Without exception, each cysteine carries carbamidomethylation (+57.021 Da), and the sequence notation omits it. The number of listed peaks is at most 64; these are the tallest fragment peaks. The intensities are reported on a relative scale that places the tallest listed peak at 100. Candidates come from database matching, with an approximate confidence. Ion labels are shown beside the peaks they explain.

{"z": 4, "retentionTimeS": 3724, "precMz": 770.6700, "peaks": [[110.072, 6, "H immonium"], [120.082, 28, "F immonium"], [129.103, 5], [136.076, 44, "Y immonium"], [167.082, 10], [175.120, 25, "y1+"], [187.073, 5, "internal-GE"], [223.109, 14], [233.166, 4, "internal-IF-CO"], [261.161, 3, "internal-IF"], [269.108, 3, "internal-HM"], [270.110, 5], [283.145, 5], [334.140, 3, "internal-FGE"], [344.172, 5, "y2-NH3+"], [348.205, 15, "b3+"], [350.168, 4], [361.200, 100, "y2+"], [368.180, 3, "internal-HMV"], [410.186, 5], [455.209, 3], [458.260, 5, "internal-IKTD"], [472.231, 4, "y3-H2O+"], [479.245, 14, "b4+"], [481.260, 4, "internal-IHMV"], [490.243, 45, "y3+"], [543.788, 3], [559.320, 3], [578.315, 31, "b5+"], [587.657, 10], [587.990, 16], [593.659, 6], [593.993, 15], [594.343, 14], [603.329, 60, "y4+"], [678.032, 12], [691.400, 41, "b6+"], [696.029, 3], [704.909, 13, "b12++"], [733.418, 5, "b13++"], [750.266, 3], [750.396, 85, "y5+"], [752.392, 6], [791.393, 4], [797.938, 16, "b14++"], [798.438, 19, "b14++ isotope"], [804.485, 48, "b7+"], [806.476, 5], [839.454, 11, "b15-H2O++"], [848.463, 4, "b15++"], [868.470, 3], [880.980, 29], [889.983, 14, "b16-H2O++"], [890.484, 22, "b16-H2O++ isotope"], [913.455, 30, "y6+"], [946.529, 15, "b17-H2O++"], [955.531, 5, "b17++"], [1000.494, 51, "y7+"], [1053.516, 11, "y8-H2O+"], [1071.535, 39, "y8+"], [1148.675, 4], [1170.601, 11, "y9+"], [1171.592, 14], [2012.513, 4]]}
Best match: PIHMVLIKTDIFGETTLVASYFLEWR
Certainty: very high
Lower-ranked matches: n/a
PTMs: none; Calculated mass: 3078.6253 Da; Error: +8.3 ppm; From protein: Centrosomal protein of 76 kDa (CEP76, Q8TAP6); Protein positions: 191-216; Species: Homo sapiens; Observed mass: 3078.651 Da; Residues whose order the peaks leave open: P1-H3, K8-F12, T16-L17

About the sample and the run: The sample originates from Homo sapiens. Frag. method: HCD.